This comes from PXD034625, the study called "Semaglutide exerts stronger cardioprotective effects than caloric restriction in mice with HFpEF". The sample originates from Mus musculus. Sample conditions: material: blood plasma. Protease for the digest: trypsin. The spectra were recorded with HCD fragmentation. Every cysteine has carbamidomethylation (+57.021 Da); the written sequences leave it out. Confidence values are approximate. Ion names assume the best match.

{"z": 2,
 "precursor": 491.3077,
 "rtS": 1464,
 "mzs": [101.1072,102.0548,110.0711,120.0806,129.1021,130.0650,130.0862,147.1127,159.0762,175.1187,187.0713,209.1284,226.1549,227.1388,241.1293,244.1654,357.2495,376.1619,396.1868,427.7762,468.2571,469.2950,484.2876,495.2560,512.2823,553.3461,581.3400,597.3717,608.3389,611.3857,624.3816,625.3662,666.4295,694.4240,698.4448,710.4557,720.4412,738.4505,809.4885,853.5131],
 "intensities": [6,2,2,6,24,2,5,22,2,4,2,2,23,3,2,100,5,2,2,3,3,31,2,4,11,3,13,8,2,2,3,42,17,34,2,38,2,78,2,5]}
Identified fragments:
147.1127,y(1)
244.1654,y(2)
357.2495,y(3)
698.4448,y(6)
427.7762,y(7)²⁺
512.2823,b(4)
625.3662,b(5)
738.4505,b(6)
129.1021,y(1)-H2O
130.0862,y(1)-NH3
226.1549,y(2)-H2O
227.1388,y(2)-NH3
396.1868,b(3)-NH3
495.2560,b(4)-NH3
608.3389,b(5)-NH3
720.4412,b(6)-H2O
484.2876,a(4)
597.3717,a(5)
710.4557,a(6)
101.1072,K immonium
102.0548,E immonium
Candidate: (+26)-TREVLLPK (very likely)
Mods: an acetaldehyde adduct on the N-terminus; Calculated monoisotopic mass: 980.6019 Da; Cleavages seen: 6 of 7; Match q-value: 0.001; From protein: Heparin cofactor 2 (Serpind1, P49182); Organism: Mus musculus; Neutral mass: 980.601 Da; Residues whose order the peaks leave open: E3-V4